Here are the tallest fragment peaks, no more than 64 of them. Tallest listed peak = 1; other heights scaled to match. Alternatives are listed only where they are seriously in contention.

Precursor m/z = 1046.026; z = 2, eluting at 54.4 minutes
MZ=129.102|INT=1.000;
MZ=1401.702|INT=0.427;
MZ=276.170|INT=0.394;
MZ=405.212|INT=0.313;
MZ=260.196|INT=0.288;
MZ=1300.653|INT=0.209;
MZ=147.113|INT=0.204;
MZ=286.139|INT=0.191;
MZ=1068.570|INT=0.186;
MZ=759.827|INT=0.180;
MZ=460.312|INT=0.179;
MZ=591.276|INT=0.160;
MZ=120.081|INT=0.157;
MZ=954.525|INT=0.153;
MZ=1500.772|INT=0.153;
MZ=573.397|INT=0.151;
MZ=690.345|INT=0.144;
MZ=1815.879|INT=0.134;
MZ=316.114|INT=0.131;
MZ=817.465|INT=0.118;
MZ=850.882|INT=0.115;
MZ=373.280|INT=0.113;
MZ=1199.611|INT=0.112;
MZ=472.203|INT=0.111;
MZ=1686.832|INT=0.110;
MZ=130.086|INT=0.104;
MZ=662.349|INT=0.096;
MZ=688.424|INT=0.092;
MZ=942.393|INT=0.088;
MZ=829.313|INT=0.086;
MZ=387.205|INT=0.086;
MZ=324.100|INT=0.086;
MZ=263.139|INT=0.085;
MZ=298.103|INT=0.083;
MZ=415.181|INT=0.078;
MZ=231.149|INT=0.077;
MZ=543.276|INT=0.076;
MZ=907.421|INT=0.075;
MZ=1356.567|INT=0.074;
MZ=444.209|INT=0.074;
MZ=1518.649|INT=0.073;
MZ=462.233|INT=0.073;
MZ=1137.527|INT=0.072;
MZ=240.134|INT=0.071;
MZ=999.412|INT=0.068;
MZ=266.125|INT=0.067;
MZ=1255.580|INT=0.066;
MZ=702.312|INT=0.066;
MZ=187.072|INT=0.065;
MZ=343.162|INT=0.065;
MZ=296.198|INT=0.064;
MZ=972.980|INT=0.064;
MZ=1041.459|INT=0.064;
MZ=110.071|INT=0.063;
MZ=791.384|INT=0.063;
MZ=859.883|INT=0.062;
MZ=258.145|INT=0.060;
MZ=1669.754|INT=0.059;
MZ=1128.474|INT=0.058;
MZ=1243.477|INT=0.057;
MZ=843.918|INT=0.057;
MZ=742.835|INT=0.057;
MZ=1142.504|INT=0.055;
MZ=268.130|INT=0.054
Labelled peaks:
147.113,y1+ +K
260.196,y2+ +L
373.280,y3+ +L
460.312,y4+ +S
573.397,y5+ +L
688.424,y6+ +D
817.465,y7+ +E
954.525,y8+ +H
1068.570,y9+ +N
1199.611,y10+ +M
1300.653,y11+ +T
1401.702,y12+ +T
1500.772,y13+ +V
1686.832,y15+ +GE
843.918,y15++
1815.879,y16+ +E
276.170,b2+ +FK
405.212,b3+ +E
462.233,b4+ +G
591.276,b5+ +E
690.345,b6+ +V
791.384,b7+ +T
1137.527,b10+ +TMN
702.312,b12++ +HE
1518.649,b13+ +D
759.827,b13++
859.883,b15++ +LS
972.980,b17++ +LL
129.102,y1-H2O+
130.086,y1-NH3+
387.205,b3-H2O+
850.882,b15-H2O++
907.421,b16-H2O++
662.349,a6+
187.072,int. EG
240.134,int. KE-H2O
258.145,int. KE
268.130,int. GEV-H2O
286.139,int. GEV
298.103,int. EGE-H2O
316.114,int. EGE
415.181,int. EGEV
444.209,int. KEGE
110.071,Imm-H
120.081,Imm-F
Peptide: FKEGEVTTMNHEDLSLLK [confident]
Elemental formula: C91H147N23O31S; Theoretical neutral mass: 2090.0354 Da; Bond coverage: 16 of 17; From protein: ATP-dependent RNA helicase SUPV3L1, mitochondrial (SUPV3L1, Q8IYB8); Position in protein: 478-495; Protein's organism: Homo sapiens; Measured neutral mass: 2090.037 Da; Residues whose order the peaks leave open: F1-K2

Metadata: Origin (species): Homo sapiens. The digesting enzyme was trypsin. The fragmentation method was HCD.